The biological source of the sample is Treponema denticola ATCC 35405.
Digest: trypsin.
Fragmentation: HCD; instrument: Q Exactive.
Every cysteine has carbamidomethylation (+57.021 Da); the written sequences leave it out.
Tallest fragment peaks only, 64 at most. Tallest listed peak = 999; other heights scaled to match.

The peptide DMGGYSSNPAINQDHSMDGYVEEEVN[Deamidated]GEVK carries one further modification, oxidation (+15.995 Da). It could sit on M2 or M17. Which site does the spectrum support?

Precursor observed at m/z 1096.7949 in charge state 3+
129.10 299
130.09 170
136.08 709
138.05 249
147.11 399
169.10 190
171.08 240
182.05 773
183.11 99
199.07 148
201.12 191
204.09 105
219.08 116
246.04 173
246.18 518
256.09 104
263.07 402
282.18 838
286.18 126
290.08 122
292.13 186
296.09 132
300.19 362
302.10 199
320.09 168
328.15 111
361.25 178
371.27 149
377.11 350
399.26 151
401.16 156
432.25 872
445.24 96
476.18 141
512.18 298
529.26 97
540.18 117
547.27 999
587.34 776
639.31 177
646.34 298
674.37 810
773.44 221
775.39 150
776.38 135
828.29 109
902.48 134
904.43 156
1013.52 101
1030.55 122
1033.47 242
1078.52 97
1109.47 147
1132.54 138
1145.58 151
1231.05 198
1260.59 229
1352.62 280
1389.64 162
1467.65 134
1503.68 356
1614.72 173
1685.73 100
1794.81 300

The location is M2: DM[Oxidation]GGYSSNPAINQDHSMDGYVEEEVN[Deamidated]GEVK. M2 accounts for b2 at 263.07, b4 at 377.11 and y22^2 at 1231.05, which M17 cannot do.

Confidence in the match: 99%
Marked peaks:
y1 +K: 147.11
y2 +V: 246.18
y4 +GE: 432.25
y5 +N[Deamidated]: 547.27
y6 +V: 646.34
y7 +E: 775.39
y8 +E: 904.43
y9 +E: 1033.47
y10 +V: 1132.54
y12 +GY: 1352.62
y13 +D: 1467.65
y15 +SM: 1685.73
y22^2: 1231.05
b2 +DM[Oxidation]: 263.07
b3 +G: 320.09
b4 +G: 377.11
b5 +Y: 540.18
b8 +SSN: 828.29
y1-H2O: 129.10
y1-NH3: 130.09
y5-H2O: 529.26
b2-CH4SO: 199.07
b3-CH4SO: 256.09
b5-CH4SO: 476.18
a5: 512.18
internal PA: 169.10
internal SM: 219.08
internal PAI: 282.18
internal EVN[Deamidated]G: 401.16
internal PAINQD: 639.31
imm(Y): 136.08